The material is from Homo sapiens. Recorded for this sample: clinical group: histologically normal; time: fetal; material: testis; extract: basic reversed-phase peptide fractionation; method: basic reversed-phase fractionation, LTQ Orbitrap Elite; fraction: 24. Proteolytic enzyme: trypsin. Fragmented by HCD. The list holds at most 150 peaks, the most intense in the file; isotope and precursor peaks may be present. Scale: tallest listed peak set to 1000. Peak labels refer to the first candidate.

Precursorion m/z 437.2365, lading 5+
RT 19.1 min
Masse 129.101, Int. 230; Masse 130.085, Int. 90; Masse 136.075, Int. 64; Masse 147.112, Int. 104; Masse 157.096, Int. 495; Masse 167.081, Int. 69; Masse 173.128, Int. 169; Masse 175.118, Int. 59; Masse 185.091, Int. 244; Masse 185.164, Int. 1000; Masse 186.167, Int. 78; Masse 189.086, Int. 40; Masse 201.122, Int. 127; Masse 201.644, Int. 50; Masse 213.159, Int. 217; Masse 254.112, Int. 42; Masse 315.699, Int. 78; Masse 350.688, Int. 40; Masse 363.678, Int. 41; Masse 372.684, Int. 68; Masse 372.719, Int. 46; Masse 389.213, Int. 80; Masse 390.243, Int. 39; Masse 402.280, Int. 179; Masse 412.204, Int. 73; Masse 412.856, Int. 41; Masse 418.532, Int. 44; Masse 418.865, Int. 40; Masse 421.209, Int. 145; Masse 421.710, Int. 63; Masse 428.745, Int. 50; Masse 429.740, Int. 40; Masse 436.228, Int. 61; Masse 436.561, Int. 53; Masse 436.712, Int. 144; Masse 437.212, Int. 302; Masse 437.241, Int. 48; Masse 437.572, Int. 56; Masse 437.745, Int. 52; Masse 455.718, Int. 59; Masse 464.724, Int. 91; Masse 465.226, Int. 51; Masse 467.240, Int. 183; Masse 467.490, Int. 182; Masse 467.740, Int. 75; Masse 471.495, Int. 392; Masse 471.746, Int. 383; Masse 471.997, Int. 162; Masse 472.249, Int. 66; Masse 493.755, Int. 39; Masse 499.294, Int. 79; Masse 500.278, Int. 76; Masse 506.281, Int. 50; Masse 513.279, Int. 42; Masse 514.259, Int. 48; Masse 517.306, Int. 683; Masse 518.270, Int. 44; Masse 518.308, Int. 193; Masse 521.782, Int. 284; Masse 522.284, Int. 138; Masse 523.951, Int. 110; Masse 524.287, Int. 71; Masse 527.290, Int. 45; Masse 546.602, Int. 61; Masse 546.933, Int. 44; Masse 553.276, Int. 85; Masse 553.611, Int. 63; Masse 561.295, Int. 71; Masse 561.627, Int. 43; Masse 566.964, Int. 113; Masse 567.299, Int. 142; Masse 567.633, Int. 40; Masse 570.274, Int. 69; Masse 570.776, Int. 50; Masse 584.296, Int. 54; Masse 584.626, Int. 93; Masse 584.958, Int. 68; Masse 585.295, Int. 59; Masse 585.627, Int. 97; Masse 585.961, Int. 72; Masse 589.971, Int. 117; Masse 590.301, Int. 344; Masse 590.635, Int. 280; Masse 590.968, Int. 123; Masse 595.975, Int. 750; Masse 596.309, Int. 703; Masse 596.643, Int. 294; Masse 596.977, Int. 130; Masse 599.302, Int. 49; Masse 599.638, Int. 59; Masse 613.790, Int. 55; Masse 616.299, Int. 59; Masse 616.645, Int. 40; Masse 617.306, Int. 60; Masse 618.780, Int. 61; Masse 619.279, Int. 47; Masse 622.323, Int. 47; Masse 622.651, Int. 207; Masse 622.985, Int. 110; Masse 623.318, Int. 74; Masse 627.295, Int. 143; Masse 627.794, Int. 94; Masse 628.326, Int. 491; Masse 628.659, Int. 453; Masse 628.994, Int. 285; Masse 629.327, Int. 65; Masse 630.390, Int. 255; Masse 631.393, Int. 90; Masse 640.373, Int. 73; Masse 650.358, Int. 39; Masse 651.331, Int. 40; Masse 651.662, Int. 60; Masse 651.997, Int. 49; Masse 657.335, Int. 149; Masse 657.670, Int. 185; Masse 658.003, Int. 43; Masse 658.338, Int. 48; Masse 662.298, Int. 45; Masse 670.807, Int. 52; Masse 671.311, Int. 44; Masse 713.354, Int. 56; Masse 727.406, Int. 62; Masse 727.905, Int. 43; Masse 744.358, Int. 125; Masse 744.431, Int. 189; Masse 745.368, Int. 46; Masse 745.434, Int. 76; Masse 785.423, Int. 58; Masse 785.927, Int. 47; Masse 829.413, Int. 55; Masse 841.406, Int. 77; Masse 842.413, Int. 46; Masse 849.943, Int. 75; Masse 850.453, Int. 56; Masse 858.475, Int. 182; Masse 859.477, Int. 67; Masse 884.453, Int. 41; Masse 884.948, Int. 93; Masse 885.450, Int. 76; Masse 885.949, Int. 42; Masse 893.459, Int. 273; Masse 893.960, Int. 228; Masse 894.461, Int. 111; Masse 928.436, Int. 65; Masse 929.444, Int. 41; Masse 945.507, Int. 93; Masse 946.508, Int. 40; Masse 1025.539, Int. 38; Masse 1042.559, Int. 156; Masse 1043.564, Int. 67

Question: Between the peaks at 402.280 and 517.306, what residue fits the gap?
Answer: Spacing 115.026 -> aspartate (D), residue mass 115.027.

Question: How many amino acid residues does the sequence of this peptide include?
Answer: Its length is 19 residues.

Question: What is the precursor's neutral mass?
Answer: In daltons, 2181.146, from (m/z − 1.00728) × 5.

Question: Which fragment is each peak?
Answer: 147.112 [y1 +K]; 402.280 [y3 +RV]; 201.644 [y3(2+)]; 517.306 [y4 +D]; 630.390 [y5 +L]; 315.699 [y5(2+)]; 744.431 [y6 +N]; 372.719 [y6(2+)]; 858.475 [y7 +N]; 429.740 [y7(2+)]; 945.507 [y8 +S]; 1042.559 [y9 +P]; 521.782 [y9(2+)]; 785.423 [y13(2+)]; 523.951 [y13(3+)]; 849.943 [y14(2+) +E]; 566.964 [y14(3+)]; 893.459 [y15(2+) +S]; 595.975 [y15(3+)]; 628.326 [y16(3+) +P]; 657.335 [y17(3+) +S]; 213.159 [b2 +VI]; 129.101 [y1-18]; 130.085 [y1-17]; 499.294 [y4-18]; 500.278 [y4-17]; 727.406 [y6-17]; 1025.539 [y9-17]; 884.948 [y15-17(2+)]; 185.164 [a2]; 157.096 [internal SP-28]; 167.081 [internal SP-18]; 173.128 [internal IS-28]; 185.091 [internal SP]; 201.122 [internal IS]; 713.354 [internal PSEDRK]; 186.167 [a2 13C]; 518.308 [y4 13C]; 522.284 [y9(2+) 13C]; 524.287 [y13(3+) 13C]; 567.299 [y14(3+) 13C]; 567.633 [y14(3+) 13C2]; 596.309 [y15(3+) 13C]; 596.643 [y15(3+) 13C2]; 596.977 [y15(3+) 13C3]; 628.659 [y16(3+) 13C]; 628.994 [y16(3+) 13C2]; 629.327 [y16(3+) 13C3]; 631.393 [y5 13C]; 657.670 [y17(3+) 13C]; 658.003 [y17(3+) 13C2]; 658.338 [y17(3+) 13C3]; 745.434 [y6 13C]; 785.927 [y13(2+) 13C]; 859.477 [y7 13C]; 885.450 [y15-17(2+) 13C]; 885.949 [y15-17(2+) 13C2]; 893.960 [y15(2+) 13C]; 894.461 [y15(2+) 13C2]; 946.508 [y8 13C]; 1043.564 [y9 13C]

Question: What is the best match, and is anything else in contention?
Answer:
- VISPSEDRKQPSNNLDRVK (near certain)

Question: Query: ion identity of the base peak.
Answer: m/z 185.164: a2, the first 2 residues (VI), charge 1+, minus CO.

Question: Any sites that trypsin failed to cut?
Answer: n = 3; after R8, K9 and R17.

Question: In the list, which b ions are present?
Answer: b2.